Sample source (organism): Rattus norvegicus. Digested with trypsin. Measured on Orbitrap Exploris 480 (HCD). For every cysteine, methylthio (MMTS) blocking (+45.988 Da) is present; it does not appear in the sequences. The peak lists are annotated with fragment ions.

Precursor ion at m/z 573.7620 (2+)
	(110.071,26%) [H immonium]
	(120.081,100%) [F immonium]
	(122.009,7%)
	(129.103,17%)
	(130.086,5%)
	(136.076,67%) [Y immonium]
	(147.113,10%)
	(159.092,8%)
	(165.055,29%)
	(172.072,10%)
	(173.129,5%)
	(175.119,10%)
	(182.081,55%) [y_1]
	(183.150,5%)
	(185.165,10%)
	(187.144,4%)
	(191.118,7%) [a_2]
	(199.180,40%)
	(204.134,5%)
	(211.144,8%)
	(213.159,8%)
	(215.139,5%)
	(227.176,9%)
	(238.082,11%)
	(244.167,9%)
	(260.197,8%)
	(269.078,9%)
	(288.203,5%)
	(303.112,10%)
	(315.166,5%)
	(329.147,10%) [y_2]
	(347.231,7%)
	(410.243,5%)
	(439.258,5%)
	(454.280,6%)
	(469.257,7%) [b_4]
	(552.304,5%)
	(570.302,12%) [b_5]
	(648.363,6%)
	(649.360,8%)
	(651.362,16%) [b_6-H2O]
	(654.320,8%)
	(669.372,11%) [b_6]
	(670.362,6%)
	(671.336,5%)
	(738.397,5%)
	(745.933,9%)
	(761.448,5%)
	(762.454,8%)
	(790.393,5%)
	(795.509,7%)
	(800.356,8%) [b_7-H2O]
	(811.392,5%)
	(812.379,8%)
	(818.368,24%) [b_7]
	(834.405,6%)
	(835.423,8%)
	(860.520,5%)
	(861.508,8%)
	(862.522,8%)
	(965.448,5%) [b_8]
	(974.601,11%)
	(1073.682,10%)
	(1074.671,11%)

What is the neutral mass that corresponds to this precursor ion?
The expression (m/z − 1.00728) × 2 evaluates to 1145.509 Da.

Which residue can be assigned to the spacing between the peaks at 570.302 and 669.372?
For a gap of 99.070, the match is valine (V), with residue mass 99.068.

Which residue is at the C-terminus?
Y, tyrosine.

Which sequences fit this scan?
1. AFLHTVCFY (99%)